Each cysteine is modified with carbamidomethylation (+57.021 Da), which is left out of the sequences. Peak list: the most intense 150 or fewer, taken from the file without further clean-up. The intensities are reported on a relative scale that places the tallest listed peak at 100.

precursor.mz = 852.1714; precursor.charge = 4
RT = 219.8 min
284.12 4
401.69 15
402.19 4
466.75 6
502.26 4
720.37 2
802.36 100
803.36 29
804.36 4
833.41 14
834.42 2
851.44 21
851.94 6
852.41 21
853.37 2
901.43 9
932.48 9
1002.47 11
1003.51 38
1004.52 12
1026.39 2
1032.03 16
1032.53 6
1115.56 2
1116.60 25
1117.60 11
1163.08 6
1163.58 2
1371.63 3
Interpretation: GLHPADELVALPADFTVESEQALTVPGCQGQR (0.90)
PTMs: only the fixed ones; Chemical formula: C147H233N41O50S; Protein: Ribosomal RNA small subunit methyltransferase G (rsmG, P0A124); Organism: Pseudomonas putida
Annotated peaks:
m/z 284.12: internal PAD
m/z 401.69: y7 2+
m/z 402.19: y7 2+ isotope
m/z 466.75: b9 2+
m/z 502.26: b10 2+
m/z 802.36: y7
m/z 803.36: y7 isotope
m/z 804.36: y7 2nd isotope
m/z 833.41: b8
m/z 834.42: b8 isotope
m/z 901.43: y8
m/z 932.48: b9
m/z 1002.47: y9
m/z 1003.51: b10
m/z 1004.52: b10 isotope
m/z 1115.56: y10
m/z 1116.60: b11
m/z 1117.60: b11 isotope

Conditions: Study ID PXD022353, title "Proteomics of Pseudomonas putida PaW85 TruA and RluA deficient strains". The origin of the sample is Pseudomonas putida KT2440. Experimental condition: strain: PaW85 (KT2440 isogenic); material: whole cells; genotype: rluA deletion; medium: M9 glucose + casamino acids; time: mid-log phase. Digestion enzyme: trypsin. Source instrument: LTQ Orbitrap XL.